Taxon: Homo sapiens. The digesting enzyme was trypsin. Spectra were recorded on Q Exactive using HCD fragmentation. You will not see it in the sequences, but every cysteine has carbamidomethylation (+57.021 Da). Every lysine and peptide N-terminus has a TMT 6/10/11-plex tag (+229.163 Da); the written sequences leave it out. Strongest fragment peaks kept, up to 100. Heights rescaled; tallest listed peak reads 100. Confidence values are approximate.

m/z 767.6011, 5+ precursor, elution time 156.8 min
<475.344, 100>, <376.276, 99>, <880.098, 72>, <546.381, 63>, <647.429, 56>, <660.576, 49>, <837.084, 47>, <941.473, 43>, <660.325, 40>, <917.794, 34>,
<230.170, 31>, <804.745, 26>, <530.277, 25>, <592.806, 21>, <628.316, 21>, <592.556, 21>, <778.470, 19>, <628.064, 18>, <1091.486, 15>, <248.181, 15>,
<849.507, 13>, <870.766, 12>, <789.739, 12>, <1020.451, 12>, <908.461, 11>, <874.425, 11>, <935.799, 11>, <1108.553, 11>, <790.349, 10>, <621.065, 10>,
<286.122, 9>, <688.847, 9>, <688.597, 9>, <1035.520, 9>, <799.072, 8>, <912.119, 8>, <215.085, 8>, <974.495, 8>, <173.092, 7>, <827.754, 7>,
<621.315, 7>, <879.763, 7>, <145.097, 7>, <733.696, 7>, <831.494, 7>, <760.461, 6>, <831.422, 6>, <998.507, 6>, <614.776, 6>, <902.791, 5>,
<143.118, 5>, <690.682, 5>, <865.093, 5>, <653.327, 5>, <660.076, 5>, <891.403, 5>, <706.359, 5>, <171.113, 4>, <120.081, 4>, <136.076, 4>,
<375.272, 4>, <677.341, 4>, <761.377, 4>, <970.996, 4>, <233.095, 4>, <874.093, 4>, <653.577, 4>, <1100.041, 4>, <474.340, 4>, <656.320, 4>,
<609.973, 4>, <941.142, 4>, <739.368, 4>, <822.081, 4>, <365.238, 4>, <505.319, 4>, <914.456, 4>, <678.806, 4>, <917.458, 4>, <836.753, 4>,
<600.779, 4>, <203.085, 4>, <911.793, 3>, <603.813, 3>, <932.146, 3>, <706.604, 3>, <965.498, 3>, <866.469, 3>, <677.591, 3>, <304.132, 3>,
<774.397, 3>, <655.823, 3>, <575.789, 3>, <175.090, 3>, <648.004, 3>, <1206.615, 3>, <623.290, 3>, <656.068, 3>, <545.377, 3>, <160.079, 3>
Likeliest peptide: GQDMETEAHQNKLEEM[Oxidation]INELAVAMTAVK - 99%
Modifications: oxidation on M16
Calculated mass: 3832.9618 Da
Backbone bonds with an ion: 16 of 27
Protein's organism: Homo sapiens
Measured neutral mass: 3832.969 Da
What each peak is: 376.276 y1 | 475.344 y2 | 546.381 y3 | 647.429 y4 | 778.470 y5 | 849.507 y6 | 530.277 b3 | 891.403 b6 | 1020.451 b7 | 1091.486 b8 | 614.776 b9++ | 678.806 b10++ | 914.456 b12++ | 609.973 b12+++ | 970.996 b13++ | 1035.520 b14++ | 690.682 b14+++ | 1100.041 b15++ | 733.696 b15+++ | 760.461 y5-H2O | 831.494 y6-H2O | 286.122 int(AMT-H2O) | 304.132 int(AMT) | 230.170 whole tag